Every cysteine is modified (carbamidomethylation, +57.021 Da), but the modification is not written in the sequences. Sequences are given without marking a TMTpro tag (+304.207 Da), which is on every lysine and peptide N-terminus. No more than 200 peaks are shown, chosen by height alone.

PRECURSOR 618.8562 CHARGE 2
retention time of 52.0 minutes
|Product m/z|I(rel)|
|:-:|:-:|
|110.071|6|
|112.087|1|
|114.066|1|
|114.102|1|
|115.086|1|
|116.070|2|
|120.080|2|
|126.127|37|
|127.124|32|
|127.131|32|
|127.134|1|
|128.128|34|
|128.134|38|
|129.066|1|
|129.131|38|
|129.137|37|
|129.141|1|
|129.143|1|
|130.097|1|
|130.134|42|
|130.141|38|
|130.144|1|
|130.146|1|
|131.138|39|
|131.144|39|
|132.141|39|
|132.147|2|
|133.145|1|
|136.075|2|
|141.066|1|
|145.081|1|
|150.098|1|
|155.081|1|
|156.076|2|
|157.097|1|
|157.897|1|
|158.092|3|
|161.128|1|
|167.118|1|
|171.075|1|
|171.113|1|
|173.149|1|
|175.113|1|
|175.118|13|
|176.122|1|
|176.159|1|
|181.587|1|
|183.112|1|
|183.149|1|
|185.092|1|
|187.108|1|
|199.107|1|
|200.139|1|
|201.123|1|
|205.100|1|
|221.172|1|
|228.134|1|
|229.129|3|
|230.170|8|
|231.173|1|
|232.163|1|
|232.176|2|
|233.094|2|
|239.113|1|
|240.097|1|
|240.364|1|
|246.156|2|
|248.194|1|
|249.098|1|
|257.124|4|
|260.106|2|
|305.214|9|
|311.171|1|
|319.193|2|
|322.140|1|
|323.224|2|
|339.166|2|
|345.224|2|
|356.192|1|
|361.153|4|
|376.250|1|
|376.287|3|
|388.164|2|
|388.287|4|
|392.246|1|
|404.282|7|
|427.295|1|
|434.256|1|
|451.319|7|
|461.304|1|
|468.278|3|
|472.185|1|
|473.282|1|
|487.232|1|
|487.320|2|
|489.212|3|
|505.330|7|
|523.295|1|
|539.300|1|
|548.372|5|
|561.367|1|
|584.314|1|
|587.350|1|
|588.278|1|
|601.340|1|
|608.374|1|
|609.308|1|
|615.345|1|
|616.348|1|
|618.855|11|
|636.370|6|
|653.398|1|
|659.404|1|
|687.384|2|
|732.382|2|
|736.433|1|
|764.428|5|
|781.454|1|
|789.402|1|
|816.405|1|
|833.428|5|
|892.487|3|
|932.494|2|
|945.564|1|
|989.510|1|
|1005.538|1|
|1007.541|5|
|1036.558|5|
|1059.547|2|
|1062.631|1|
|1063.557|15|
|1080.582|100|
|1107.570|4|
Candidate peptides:
1. VTMQQVAR (confidence 0.99)
Elemental formula: C46[13C]7H94N14[15N]2O15S
Share of listed intensity explained: 70%
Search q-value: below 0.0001
Protein: Calcium uptake protein 1, mitochondrial (Micu1, Q8VCX5)
Organism: Mus musculus
Neutral mass: 1235.698 Da
Identified fragments: 112.087 -> R-NH3 immonium, 126.127 -> tag reporter, 127.124 -> tag reporter, 127.131 -> tag reporter, 127.134 -> tag reporter, 128.128 -> tag reporter, 128.134 -> tag reporter, 129.131 -> tag reporter, 129.137 -> tag reporter, 129.141 -> tag reporter, 129.143 -> tag reporter, 130.134 -> tag reporter, 130.141 -> tag reporter, 130.144 -> tag reporter, 130.146 -> tag reporter, 131.138 -> tag reporter, 131.144 -> tag reporter, 132.141 -> tag reporter, 132.147 -> tag reporter, 133.145 -> tag reporter, 158.092 -> y1-NH3, 175.118 -> y1, 176.122 -> y1 isotope, 229.129 -> y2-NH3, 246.156 -> y2, 305.214 -> cleaved tag, 345.224 -> y3, 356.192 -> int(QQV), 361.153 -> int(TMQ), 376.287 -> a1, 388.164 -> int(MQQ), 404.282 -> b1, 473.282 -> y4, 487.232 -> int(MQQV), 487.320 -> b2-H2O, 489.212 -> int(TMQQ), 505.330 -> b2, 584.314 -> y5-NH3, 601.340 -> y5, 608.374 -> a3, 618.855 -> precursor^2+, 636.370 -> b3, 732.382 -> y6, 736.433 -> a4, 764.428 -> b4, 816.405 -> y7-NH3, 833.428 -> y7, 892.487 -> b5

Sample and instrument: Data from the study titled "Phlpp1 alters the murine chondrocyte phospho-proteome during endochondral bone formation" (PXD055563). Taxon: Mus musculus. The peptides result from digestion with trypsin. Mass spectrometer used: Orbitrap Fusion Lumos.